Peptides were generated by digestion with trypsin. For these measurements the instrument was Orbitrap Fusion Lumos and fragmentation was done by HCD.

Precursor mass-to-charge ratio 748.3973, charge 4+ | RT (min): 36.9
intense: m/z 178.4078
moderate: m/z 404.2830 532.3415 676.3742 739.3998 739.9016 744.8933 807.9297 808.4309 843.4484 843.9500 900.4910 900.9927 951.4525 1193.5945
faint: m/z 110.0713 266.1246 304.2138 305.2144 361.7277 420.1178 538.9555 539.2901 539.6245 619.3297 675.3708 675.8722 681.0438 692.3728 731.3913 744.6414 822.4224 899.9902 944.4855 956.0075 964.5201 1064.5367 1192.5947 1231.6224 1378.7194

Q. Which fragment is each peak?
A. 304.2138 y2++ | 361.7277 y3++ | 675.3708 y8++ | 739.3998 y9++ | 807.9297 y10++ | 538.9555 y10+++ | 843.4484 y11++ | 899.9902 y12++ | 404.2830 b1 | 532.3415 b2 | 692.3728 b3 | 951.4525 b6 | 1064.5367 b7 | 1192.5947 b8 | 420.1178 internal C[+57.0215]SGD | 110.0713 immonium H | 305.2144 whole tag | 539.2901 y10+++ M+1 | 539.6245 y10+++ M+2 | 675.8722 y8++ M+1 | 676.3742 y8++ M+2 | 739.9016 y9++ M+1 | 843.9500 y11++ M+1 | 900.4910 y12++ M+1 | 900.9927 y12++ M+2

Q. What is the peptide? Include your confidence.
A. {"[+304.2071]-VQC[+57.0215]SGDLQLAHQLQQEEDRK[+304.2071]": "near certain"}

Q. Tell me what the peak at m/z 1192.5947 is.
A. The peak at m/z 1192.5947 comes from b8, that is, the first 8 residues (VQCSGDLQ), charge 1+.